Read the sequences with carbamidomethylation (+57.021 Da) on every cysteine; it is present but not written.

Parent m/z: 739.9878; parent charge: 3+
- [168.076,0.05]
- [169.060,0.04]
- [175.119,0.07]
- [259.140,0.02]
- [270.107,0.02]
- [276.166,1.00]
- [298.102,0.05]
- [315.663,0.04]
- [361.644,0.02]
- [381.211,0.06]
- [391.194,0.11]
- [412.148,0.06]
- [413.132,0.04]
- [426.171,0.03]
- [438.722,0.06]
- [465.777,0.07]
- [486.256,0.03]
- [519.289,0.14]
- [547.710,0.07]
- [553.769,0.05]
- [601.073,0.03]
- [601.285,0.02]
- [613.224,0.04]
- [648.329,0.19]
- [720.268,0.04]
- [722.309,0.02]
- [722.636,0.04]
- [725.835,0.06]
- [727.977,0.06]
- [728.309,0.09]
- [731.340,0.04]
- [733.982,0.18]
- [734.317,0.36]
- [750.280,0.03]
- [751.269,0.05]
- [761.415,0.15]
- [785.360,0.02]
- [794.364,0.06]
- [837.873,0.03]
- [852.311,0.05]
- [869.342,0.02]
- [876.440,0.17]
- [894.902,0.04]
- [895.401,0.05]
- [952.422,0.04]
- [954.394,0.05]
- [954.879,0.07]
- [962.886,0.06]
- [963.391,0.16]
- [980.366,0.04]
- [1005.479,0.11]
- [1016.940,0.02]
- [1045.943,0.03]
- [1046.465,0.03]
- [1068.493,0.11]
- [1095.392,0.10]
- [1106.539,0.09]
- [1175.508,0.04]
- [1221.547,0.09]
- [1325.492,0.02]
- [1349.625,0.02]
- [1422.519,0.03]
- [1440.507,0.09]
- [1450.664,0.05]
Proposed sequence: QGEDNSHTQDTEDLEKDTR
How sure: 0.99
Monoisotopic mass: 2216.9418 Da; Precursor error: -0.1 ppm; Explained intensity: 85%; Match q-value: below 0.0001; Taxon: Mus musculus; Observed mass: 2216.942 Da
Identified fragments:
168.076 → b2-H2O
169.060 → b2-NH3
175.119 → y1
259.140 → y2-NH3
276.166 → y2
298.102 → b3-NH3
315.663 → y5-H2O²⁺
381.211 → y6²⁺
391.194 → y3
412.148 → b4-H2O
413.132 → b4-NH3
426.171 → b8-H2O²⁺
438.722 → y7²⁺
486.256 → int DLEK
519.289 → y4
547.710 → b10-H2O²⁺
553.769 → y9²⁺
613.224 → b6-H2O
648.329 → y5
720.268 → b13-H2O²⁺
725.835 → y12²⁺
733.982 → prec-H2O³⁺
734.317 → prec-NH3³⁺
750.280 → b7-H2O
751.269 → b7-NH3
761.415 → y6
785.360 → y13-H2O²⁺
794.364 → y13²⁺
837.873 → y14²⁺
852.311 → b8-NH3
869.342 → b8
876.440 → y7
894.902 → y15²⁺
895.401 → y15²⁺+i
952.422 → y16²⁺
962.886 → b17-H2O²⁺
963.391 → b17-NH3²⁺
980.366 → b9-NH3
1005.479 → y8
1016.940 → y17²⁺
1095.392 → b10-NH3
1106.539 → y9
1221.547 → y10
1325.492 → b12-NH3
1349.625 → y11
1440.507 → b13-NH3
1450.664 → y12

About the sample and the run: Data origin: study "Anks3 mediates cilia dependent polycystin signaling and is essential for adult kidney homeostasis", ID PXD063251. The biological material was derived from Mus musculus. Experimental condition: strain: Pkd1 flox/flox; Pax8rtTA; TetOCre; material: primary kidney cell culture; extract: anti-Anks3 immunoprecipitate, 75 kDa gel band. Peptides were generated by digestion with trypsin. Instrument for these spectra: Q Exactive Plus.